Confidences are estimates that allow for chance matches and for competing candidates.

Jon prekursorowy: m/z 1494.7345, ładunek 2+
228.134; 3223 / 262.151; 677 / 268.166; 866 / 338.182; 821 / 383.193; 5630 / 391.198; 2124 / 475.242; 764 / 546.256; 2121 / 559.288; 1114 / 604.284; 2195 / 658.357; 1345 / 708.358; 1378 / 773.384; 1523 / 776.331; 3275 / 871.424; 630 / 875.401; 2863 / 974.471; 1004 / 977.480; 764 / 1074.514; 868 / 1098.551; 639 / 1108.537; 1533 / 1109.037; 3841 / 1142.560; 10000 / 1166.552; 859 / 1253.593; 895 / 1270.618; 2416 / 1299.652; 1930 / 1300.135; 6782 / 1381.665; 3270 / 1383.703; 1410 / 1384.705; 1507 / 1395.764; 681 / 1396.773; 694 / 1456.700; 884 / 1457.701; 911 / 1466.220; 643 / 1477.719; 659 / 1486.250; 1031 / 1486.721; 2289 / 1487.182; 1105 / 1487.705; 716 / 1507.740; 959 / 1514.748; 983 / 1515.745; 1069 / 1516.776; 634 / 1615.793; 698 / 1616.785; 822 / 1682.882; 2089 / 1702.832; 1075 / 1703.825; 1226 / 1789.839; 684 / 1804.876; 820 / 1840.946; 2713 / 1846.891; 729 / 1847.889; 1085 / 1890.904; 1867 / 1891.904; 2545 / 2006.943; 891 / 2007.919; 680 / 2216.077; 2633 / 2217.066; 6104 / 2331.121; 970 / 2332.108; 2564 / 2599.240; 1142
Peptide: [+57.0215]-GIYPAVDPLDSTSTMLQPAVVGDEHYR
Confidence: leaning
Observed mass: 2987.454 Da
Annotated peaks: y10 (1142.560), y20 iso1 (2217.066), int PAVD (383.193), y20++ iso1 (1109.037), y6 (776.331), b2 (228.134), y7 (875.401), y20 (2216.077), y17 iso1 (1891.904), y11 (1270.618), y4 (604.284), b3 (391.198), y17 (1890.904), y20++ (1108.537), b7 (773.384), y12 iso1 (1384.705), y12 (1383.703), b6 (658.357), y15 iso1 (1703.825), b5 (559.288), b17 iso1 (1847.889), y15 (1702.832), y13 iso1 (1515.745), y8 (974.471), y13 (1514.748), b14-H2O iso1 (1457.701), y11-NH3 (1253.593), b14-H2O (1456.700), int PAV (268.166), y14 iso1 (1616.785), y2 (338.182), y3 (475.242), b17 (1846.891), y14 (1615.793), b10 (1098.551)

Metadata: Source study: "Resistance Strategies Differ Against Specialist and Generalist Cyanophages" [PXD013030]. Recorded for this sample: organism: Synechococcus; treatment: cyanophage infection. Enzyme: trypsin. Data were collected with HCD fragmentation on Q Exactive.